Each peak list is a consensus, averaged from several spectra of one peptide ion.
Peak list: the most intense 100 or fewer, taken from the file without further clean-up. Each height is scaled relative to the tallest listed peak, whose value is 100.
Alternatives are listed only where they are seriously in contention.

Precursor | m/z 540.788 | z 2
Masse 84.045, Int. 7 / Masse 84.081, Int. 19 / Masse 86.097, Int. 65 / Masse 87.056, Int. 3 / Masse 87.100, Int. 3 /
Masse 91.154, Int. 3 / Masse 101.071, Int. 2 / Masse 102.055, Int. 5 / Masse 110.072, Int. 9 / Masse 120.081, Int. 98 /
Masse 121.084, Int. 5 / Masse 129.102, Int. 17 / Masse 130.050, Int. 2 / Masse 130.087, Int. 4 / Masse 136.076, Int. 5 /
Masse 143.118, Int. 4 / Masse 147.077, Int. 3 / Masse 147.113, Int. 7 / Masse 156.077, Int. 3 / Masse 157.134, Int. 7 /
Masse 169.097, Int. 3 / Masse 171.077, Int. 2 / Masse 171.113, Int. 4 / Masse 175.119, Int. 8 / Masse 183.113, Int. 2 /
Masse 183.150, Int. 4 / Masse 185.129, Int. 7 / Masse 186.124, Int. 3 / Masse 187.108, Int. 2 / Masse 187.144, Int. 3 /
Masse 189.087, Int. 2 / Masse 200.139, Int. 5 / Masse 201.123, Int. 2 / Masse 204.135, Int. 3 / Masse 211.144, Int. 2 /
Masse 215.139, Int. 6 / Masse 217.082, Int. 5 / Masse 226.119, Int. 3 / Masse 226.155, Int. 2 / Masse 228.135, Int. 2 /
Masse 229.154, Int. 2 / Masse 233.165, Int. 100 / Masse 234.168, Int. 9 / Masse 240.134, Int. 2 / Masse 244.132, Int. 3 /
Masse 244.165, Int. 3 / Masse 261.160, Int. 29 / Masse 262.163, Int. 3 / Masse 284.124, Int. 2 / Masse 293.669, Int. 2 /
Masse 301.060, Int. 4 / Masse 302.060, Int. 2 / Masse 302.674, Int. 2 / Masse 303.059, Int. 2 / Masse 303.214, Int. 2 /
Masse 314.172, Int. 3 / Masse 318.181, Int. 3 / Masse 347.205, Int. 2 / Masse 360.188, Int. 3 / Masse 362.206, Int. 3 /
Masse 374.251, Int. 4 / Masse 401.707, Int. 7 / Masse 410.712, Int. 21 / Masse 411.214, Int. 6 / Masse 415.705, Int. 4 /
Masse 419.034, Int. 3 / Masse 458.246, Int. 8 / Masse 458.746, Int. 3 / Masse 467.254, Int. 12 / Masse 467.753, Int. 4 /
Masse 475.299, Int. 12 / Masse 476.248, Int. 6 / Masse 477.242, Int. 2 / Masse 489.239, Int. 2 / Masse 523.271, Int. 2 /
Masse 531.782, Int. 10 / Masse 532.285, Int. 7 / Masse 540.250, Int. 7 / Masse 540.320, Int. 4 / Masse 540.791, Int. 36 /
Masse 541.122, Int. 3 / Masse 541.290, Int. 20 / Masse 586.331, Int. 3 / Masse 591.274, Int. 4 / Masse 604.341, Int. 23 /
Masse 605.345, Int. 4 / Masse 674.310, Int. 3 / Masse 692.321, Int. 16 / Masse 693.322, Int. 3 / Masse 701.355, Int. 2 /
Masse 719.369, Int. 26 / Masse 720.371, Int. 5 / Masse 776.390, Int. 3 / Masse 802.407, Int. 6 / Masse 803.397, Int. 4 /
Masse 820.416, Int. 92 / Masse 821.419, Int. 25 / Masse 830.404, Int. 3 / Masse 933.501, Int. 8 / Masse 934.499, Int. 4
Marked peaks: 147.113 y_1+ +K, 303.214 y_2+ +R, 374.251 y_3+ +A, 475.299 y_4+ +T, 604.341 y_5+ +E, 302.674 y_5++, 719.369 y_6+ +D, 360.188 y_6++, 820.416 y_7+ +T, 410.712 y_7++, 933.501 y_8+ +L, 467.254 y_8++, 261.160 b_2+ +FL, 362.206 b_3+ +T, 129.102 y_1-H2O+, 130.087 y_1-NH3+, 586.331 y_5-H2O+, 293.669 y_5-H2O++, 701.355 y_6-H2O+, 802.407 y_7-H2O+, 803.397 y_7-NH3+, 401.707 y_7-H2O++, 458.246 y_8-H2O++, 233.165 a_2+, 531.782 p-H2O++, 540.791 p++, 187.144 LT-CO internal, 189.087 TD-CO internal, 215.139 LT internal, 217.082 TD internal, 84.045 E-H2O immonium, 84.081 K-NH3 immonium, 86.097 L/I immonium, 102.055 E immonium, 120.081 F immonium, 87.100 L/I immonium isotope, 121.084 F immonium isotope, 234.168 a_2+ isotope, 262.163 b_2+ isotope, 411.214 y_7++ isotope, 458.746 y_8-H2O++ isotope, 467.753 y_8++ isotope, 532.285 p-H2O++ isotope, 541.290 p++ isotope, 605.345 y_5+ isotope, 720.371 y_6+ isotope, 821.419 y_7+ isotope, 934.499 y_8+ isotope
Suggested sequence: FLTDETARK
Posterior probability: 0.99
Explained intensity: 80%
Bond coverage: 8 of 8
Protein match: Glyceraldehyde-3-phosphate dehydrogenase A (gapA, P0A9B2)
Order not shown by the fragments: none

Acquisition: The sample under study is from Escherichia coli. Fragment ions were generated by HCD.